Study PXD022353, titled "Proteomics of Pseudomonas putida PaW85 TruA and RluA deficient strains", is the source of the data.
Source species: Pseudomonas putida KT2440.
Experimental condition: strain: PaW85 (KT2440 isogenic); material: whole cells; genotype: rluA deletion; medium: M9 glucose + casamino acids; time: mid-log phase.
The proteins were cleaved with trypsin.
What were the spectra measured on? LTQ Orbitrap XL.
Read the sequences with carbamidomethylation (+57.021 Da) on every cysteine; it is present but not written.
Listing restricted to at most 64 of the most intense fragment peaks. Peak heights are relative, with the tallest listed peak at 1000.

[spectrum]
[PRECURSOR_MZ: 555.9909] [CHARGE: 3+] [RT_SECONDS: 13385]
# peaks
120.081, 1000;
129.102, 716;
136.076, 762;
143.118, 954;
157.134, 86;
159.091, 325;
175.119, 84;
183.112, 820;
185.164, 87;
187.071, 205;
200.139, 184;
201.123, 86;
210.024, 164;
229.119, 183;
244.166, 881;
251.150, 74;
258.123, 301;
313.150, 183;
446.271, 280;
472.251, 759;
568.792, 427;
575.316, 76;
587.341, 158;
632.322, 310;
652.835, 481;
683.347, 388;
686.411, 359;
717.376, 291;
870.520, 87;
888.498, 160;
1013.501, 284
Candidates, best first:
  WAIPSQIALVTEIPK, probability 65%
  WAIPSQIAIVTEIPK, probability 25%
Annotated peaks, taking the likeliest candidate:
129.102: y1-H2O+
159.091: imm(W)
244.166: y2+
258.123: b2+
313.150: int. PSQ
587.341: y5+
683.347: b6+
686.411: y6+
870.520: y8+